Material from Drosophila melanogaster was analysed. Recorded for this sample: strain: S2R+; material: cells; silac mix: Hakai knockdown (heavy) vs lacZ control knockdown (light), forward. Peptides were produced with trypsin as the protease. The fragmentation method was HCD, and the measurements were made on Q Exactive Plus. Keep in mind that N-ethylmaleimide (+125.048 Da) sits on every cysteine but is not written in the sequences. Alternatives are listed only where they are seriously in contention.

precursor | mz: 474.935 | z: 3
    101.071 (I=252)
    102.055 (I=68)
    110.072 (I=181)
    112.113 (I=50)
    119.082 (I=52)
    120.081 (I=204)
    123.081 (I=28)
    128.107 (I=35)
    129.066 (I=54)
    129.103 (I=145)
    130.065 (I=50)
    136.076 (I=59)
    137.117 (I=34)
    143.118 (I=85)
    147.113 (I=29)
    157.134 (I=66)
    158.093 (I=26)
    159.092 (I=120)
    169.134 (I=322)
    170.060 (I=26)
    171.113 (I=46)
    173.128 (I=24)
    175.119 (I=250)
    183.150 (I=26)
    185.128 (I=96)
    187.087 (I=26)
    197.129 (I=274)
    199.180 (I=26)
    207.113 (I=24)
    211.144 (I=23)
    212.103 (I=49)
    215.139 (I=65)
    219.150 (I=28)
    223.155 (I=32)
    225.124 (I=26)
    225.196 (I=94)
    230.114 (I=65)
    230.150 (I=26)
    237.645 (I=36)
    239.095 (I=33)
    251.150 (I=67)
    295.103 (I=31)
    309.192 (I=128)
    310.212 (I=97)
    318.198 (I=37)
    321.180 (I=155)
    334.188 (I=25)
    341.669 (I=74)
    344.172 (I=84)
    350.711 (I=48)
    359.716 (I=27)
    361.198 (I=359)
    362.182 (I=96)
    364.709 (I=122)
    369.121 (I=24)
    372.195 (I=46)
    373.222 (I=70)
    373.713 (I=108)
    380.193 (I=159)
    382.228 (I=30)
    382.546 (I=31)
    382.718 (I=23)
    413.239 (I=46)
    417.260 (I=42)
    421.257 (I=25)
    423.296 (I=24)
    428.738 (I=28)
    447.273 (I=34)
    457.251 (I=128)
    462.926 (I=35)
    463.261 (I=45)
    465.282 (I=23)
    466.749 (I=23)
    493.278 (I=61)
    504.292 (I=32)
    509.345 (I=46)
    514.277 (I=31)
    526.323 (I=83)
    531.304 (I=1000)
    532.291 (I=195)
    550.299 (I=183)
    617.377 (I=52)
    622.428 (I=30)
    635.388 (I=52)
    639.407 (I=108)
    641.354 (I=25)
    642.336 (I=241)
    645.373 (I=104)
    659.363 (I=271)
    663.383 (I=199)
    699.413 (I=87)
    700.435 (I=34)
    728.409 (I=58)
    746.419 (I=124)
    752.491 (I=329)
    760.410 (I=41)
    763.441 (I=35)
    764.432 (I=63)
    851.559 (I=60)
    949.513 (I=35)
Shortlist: {"ELHIGLTQGLWR": "confident, 99%"}
Explained intensity: 56%; Bond coverage: 9 of 11; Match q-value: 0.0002; Taxon: Drosophila melanogaster
Identified fragments:
175.119	y1 +R
361.198	y2 +W
237.645	y3^2 +L
531.304	y4 +G
659.363	y5 +Q
760.410	y6 +T
380.193	b3 +ELH
493.278	b4 +I
550.299	b5 +G
663.383	b6 +L
764.432	b7 +T
382.718	b7^2
949.513	b9 +QG
158.093	y1-NH3
344.172	y2-NH3
457.251	y3-NH3
514.277	y4-NH3
642.336	y5-NH3
372.195	y6-NH3^2
428.738	y7-NH3^2
225.124	b2-H2O
362.182	b3-H2O
532.291	b5-H2O
645.373	b6-H2O
746.419	b7-H2O
373.713	b7-H2O^2
466.749	b9-NH3^2
102.055	a1
215.139	a2
465.282	a4
635.388	a6
143.118	internal IG-CO
171.113	internal IG
212.103	internal TQ-H2O
223.155	internal LH-CO
230.114	internal TQ
251.150	internal LH
421.257	internal LHIG
101.071	immonium Q
110.072	immonium H
159.092	immonium W